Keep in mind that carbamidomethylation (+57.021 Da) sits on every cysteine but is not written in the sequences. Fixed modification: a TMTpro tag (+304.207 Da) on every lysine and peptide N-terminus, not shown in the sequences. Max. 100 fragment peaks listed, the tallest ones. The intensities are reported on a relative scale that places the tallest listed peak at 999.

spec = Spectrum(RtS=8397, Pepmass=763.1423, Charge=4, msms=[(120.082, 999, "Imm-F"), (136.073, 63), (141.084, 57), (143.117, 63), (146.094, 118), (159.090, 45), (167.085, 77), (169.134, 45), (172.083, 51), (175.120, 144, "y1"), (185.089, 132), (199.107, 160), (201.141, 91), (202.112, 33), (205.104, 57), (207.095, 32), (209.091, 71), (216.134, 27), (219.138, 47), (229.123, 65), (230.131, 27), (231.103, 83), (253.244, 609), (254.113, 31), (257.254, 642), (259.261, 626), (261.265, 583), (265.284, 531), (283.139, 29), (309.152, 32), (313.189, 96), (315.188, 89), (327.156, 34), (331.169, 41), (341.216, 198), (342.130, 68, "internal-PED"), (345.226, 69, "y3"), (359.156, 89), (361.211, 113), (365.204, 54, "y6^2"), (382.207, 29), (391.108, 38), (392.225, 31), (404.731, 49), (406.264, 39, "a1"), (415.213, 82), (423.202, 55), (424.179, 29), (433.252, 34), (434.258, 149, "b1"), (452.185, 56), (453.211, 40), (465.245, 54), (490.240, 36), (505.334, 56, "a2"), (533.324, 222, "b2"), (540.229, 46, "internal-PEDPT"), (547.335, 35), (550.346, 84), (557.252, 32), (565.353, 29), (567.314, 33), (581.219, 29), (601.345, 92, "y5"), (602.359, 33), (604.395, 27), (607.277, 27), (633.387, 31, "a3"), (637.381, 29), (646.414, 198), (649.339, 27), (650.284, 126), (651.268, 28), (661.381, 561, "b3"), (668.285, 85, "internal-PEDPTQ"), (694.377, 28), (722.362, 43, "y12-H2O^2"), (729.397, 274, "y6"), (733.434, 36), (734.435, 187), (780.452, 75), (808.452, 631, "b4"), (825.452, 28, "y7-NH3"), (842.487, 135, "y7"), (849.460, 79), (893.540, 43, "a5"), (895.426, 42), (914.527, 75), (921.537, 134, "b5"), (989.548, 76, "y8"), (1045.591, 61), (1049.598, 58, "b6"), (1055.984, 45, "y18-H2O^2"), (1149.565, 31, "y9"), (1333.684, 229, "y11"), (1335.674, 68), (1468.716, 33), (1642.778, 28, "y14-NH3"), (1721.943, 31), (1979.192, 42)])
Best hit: EVQFLQPEDPTQPSCFLQQQGLR (0.99)
PTMs: only the fixed ones; Molecular formula: C128[13C]7H210N34[15N]2O42S; Monoisotopic mass: 3048.5300 Da; Error: +3.3 ppm; Explained intensity: 38%; Bonds covered: 14 of 22; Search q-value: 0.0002; Order taken from the database: P7-Q12, P13-S14, G21-L22

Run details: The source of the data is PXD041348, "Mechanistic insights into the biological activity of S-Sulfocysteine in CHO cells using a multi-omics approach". This sample is of Cricetulus griseus origin. Recorded for this sample: run type: fraction series; strain: CHO-K1 GS; material: cells; extract: tryptic peptides, high pH reversed-phase fraction; fraction: fraction 3. The digestion used trypsin. Run on timsTOF Pro.